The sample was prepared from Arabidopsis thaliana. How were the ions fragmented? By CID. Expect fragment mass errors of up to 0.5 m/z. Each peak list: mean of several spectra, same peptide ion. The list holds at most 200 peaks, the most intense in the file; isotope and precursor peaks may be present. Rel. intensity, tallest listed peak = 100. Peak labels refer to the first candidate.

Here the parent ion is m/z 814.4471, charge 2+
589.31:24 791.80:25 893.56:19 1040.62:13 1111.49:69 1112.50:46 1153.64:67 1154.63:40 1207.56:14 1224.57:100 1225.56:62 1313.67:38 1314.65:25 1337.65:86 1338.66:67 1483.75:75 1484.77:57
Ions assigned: 589.31 (b5) | 1111.49 (b9) | 1112.50 (b9 13C) | 1153.64 (y9) | 1154.63 (y9 13C) | 1207.56 (b10-17) | 1224.57 (b10) | 1225.56 (b10 13C) | 1313.67 (y10) | 1314.65 (y10 13C) | 1337.65 (b11) | 1338.66 (b11 13C)
Matches:
  (itraq4)-GLC(cam)GGFNNFIIK(itraq4) (confident)
Modified residues: an iTRAQ 4-plex tag on the N-terminus, carbamidomethylation on C3 and an iTRAQ 4-plex tag on K12
Theoretical neutral mass: 1626.8796 Da
Organism: Arabidopsis thaliana
Stretches of unproven order: G1-L2, F6-F9